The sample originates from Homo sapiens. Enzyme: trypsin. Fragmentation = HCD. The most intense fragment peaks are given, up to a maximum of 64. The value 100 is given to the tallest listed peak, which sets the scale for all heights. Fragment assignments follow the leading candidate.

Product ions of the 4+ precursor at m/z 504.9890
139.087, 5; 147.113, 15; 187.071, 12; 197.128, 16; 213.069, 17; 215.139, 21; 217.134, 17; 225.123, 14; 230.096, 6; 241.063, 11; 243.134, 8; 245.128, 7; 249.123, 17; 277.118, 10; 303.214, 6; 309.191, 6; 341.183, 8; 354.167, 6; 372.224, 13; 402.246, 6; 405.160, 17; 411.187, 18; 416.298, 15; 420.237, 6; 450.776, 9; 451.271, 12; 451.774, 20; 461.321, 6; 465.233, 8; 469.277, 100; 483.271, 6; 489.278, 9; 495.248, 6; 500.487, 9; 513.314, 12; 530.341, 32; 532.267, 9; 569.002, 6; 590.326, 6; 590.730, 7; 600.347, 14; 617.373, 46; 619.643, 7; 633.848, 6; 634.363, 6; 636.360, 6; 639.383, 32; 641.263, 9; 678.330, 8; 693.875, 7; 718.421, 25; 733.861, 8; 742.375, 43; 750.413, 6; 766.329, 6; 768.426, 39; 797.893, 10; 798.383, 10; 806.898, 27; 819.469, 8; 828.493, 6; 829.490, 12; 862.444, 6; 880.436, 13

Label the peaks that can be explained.
147.113 [y1 +K], 303.214 [y2 +R], 416.298 [y3 +I], 530.341 [y4 +N], 617.373 [y5 +S], 309.191 [y5^2], 718.421 [y6 +T], 819.469 [y7 +T], 633.848 [y11^2], 742.375 [y13^2 +GC[Carbamidomethyl]], 495.248 [y13^3], 806.898 [y14^2 +E], 880.436 [y15^2 +F], 619.643 [y16^3 +P], 405.160 [b3 +C[Carbamidomethyl]PF], 513.314 [y4-NH3], 600.347 [y5-NH3], 733.861 [y13-NH3^2], 797.893 [y14-H2O^2], 798.383 [y14-NH3^2], 641.263 [b11-H2O^2], 230.096 [a2], 500.487 [prec-H2O^4]

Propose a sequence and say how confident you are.
C[Carbamidomethyl]PFEGC[Carbamidomethyl]GRSFTTSNIRK, near certain, 99%
Probably mixed in: ELEGLPPGAK, charge 2, m/z 505.78; its peaks: 243.134 [b2], 372.224 [y4], 469.277 [y5], 639.383 [y7], 768.426 [y8]